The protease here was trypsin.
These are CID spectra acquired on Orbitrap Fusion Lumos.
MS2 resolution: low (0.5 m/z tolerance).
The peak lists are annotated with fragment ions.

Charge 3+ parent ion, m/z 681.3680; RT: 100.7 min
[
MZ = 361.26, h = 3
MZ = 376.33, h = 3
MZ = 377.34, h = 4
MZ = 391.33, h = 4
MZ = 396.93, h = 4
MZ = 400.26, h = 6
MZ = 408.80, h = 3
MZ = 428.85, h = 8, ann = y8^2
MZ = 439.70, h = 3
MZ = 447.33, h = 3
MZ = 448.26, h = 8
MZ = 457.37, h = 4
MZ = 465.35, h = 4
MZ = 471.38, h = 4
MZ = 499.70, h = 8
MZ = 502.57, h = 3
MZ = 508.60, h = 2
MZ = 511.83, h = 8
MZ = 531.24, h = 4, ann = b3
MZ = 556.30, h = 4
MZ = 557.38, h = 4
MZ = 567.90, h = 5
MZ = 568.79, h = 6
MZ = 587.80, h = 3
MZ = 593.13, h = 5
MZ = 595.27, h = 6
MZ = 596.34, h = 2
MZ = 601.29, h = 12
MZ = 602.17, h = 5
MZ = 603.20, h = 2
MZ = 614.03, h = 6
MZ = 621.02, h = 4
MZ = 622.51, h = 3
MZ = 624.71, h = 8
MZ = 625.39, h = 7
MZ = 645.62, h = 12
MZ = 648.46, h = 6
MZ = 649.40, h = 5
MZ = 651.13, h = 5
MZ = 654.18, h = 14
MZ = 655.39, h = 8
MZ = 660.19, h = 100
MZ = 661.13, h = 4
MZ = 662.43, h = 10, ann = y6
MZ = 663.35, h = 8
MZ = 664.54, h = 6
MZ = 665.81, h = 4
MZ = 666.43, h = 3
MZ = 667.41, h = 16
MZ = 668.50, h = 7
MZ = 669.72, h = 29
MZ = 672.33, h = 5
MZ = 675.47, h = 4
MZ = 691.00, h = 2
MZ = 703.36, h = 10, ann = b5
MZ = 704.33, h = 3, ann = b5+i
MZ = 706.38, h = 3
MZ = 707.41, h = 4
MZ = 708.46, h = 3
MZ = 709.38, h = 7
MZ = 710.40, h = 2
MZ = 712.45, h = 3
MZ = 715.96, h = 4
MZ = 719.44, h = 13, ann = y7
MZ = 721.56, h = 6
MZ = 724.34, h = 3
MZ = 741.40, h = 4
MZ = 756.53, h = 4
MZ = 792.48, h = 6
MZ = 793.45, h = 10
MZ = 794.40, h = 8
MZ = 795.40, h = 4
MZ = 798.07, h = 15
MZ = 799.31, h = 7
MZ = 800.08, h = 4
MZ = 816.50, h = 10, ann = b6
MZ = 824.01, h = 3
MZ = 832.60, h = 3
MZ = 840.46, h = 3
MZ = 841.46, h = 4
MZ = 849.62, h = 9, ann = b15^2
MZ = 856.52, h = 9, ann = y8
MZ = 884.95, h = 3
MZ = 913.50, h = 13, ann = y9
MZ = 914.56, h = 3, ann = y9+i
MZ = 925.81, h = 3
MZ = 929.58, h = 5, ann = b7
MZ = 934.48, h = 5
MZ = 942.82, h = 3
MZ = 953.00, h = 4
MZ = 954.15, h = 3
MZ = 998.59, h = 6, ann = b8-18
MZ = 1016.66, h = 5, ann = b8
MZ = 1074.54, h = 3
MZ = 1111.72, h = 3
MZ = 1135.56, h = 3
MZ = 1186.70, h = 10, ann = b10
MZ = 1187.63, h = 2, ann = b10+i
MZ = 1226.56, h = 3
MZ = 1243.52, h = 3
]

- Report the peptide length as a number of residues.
  The peptide is 18 residues long.

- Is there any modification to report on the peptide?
  Yes, it carries a TMT 6/10/11-plex tag on the N-terminus and oxidation on M14.

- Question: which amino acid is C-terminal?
  Arginine, written R.

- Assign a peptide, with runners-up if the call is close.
  #1 (+229.16)-EGDTAILSLGHGAM(+15.99)VAVR [very strong, 99%]

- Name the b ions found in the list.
  b3, b5, b6, b7, b8, b10 and b15.

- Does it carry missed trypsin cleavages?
  No site was missed.

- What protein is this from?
  tRNA (adenine(58)-N(1))-methyltransferase catalytic subunit TRMT61A (TRMT61A, Q96FX7), residues 12 to 29.